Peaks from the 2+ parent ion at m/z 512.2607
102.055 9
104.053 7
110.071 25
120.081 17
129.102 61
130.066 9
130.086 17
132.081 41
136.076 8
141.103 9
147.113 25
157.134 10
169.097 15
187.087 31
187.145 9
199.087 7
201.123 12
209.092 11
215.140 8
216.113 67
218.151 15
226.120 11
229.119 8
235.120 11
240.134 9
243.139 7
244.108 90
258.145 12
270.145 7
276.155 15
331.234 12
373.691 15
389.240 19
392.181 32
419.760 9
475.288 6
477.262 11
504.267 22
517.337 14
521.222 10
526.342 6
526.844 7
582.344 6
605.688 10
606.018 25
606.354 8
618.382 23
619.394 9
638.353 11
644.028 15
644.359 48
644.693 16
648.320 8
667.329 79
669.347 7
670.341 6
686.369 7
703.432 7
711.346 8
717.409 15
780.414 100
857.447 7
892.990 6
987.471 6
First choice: GWIYDIEK
Assignment confidence: high, 99%
Mods: none
Mass error: -0.4 ppm
Bonds covered: 6 of 7
Protein: starch synthase (Amuc_1869, B2UN72)
Species: Akkermansia muciniphila
Observed mass: 1022.507 Da
Fragment ions: y1 = 147.113; y2 = 276.155; y3 = 389.240; y4 = 504.267; y5 = 667.329; y6 = 780.414; b2 = 244.108; y1-H2O = 129.102; y1-NH3 = 130.086; y2-H2O = 258.145; a2 = 216.113; internal-IYD = 392.181; internal-YDIE = 521.222; imm(E) = 102.055; imm(Y) = 136.076

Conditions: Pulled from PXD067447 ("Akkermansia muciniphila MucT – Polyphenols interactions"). The sample under study is from Akkermansia muciniphila ATCC BAA-835. The digesting enzyme was trypsin. The peptide ions were fragmented by HCD; the mass spectrometer was Orbitrap Exploris 480.